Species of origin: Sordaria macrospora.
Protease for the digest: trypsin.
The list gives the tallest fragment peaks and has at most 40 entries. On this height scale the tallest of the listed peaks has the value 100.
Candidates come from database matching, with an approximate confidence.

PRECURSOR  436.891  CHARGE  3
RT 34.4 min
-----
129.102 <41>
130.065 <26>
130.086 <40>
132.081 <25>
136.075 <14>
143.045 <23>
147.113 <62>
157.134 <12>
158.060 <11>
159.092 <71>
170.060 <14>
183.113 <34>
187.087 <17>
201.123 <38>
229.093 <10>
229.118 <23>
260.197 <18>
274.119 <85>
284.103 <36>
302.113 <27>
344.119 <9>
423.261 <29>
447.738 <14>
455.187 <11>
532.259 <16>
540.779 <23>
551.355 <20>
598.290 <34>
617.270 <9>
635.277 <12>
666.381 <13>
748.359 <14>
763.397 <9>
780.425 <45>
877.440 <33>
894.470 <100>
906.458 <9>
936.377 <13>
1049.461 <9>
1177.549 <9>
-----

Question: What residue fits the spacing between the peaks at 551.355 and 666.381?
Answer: Difference 115.026, in line with aspartate (D) (residue mass 115.027).

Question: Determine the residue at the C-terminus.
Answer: K = lysine.

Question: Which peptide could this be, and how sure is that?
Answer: LDWNNDKYLK
Assignment confidence: 99%

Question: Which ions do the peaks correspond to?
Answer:
m/z 129.102: y1-H2O
m/z 130.086: y1-NH3
m/z 136.075: immonium Y
m/z 147.113: y1
m/z 159.092: immonium W
m/z 201.123: a2
m/z 229.093: internal-NN
m/z 229.118: b2
m/z 260.197: y2
m/z 274.119: internal-DW-CO
m/z 302.113: internal-DW
m/z 344.119: internal-NND
m/z 423.261: y3
m/z 447.738: y7^2+
m/z 532.259: y8-NH3^2+
m/z 540.779: y8^2+
m/z 551.355: y4
m/z 598.290: y9^2+
m/z 666.381: y5
m/z 763.397: y6-NH3
m/z 780.425: y6
m/z 877.440: y7-NH3
m/z 894.470: y7
m/z 1049.461: b8